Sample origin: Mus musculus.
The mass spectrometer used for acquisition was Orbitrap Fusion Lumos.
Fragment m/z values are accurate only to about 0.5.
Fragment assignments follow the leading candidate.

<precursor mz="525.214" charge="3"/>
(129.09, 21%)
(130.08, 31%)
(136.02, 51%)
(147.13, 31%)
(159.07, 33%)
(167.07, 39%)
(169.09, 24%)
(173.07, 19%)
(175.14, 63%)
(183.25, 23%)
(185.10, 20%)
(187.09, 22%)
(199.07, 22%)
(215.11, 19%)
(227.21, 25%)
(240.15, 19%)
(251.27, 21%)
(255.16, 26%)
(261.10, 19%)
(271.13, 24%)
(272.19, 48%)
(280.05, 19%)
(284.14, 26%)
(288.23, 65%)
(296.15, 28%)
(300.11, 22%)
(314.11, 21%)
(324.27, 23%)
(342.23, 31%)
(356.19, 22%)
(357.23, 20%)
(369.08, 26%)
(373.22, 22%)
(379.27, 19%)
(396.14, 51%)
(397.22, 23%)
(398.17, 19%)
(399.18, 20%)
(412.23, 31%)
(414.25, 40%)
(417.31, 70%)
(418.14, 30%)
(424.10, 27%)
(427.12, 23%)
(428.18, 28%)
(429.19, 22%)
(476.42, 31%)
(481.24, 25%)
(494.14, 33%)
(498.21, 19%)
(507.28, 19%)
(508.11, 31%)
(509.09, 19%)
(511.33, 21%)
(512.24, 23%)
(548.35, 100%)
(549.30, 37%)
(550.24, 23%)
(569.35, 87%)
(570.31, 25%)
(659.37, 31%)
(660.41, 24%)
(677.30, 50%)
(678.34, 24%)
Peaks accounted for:
175.14  y(1) +R
288.23  y(2) +L
417.31  y(3) +E
548.35  y(4) +M
677.30  y(5) +E
300.11  b(2) +WL
272.19  a(2)
159.07  imm. W
549.30  y(4) M+1
678.34  y(5) M+1
Peptide: WLDES[+79.9663]DAEMELR
ID confidence: 0.99
Monoisotopic mass: 1572.6167 Da | Intensity explained: 26% | Bonds covered: 6 of 11 | Protein: Very-long-chain (3R)-3-hydroxyacyl-CoA dehydratase 3 (Hacd3, Q8K2C9) | Position in protein: 110-121